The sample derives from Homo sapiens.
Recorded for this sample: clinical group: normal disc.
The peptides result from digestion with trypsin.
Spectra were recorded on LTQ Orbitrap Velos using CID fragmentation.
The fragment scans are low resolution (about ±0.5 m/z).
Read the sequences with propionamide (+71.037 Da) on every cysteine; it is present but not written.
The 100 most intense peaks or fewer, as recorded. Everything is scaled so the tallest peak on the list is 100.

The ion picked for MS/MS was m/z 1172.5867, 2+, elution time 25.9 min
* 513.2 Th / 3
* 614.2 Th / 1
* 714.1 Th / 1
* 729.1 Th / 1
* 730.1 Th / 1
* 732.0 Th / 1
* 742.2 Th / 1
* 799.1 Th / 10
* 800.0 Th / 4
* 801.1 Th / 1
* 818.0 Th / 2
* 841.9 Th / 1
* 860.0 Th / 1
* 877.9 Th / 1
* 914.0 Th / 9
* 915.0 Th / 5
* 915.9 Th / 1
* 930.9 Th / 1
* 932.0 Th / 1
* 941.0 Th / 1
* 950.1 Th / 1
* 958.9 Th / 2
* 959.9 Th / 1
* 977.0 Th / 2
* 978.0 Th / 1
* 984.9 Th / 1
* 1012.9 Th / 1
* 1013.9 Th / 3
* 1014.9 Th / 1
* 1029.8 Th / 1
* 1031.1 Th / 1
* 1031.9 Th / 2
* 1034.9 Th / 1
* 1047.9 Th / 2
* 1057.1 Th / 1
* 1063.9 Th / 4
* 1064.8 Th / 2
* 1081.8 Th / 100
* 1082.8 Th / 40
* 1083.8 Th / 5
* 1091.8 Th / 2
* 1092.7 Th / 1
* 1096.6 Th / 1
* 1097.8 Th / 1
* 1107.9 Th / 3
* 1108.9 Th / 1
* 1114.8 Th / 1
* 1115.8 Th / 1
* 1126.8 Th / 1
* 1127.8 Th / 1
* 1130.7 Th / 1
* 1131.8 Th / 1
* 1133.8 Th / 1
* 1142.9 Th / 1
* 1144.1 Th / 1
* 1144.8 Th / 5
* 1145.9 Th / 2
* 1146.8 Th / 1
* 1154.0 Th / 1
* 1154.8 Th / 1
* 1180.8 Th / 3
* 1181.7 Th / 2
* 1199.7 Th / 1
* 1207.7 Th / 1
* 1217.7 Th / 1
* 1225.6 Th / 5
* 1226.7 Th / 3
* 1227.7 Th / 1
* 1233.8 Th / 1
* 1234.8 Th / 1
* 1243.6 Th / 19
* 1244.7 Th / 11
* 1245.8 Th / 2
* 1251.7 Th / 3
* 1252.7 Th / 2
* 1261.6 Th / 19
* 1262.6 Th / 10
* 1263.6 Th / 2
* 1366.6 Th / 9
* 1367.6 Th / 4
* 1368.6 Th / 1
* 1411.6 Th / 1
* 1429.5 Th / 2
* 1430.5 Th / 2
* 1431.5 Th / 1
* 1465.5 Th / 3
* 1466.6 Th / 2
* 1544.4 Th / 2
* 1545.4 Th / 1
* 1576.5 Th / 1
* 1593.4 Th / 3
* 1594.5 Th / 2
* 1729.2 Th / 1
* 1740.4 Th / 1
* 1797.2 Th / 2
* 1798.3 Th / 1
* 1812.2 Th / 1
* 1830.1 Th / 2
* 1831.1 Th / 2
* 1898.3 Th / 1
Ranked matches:
- TETITGFQVDAVPANGQTPIQR picked at isotope +1, medium, 70%
- TETITGFQVDAVPAN[+0.9840]GQTPIQR, very low, 20%
Matched peaks, taking the likeliest candidate:
- 513.2: y4
- 799.1: y7
- 800.0: y7 isotope
- 1081.8: y10
- 1082.8: y10 isotope
- 1180.8: y11
- 1181.7: y11 isotope
- 1251.7: y12
- 1252.7: y12 isotope
- 1366.6: y13
- 1367.6: y13 isotope
- 1465.5: y14
- 1466.6: y14 isotope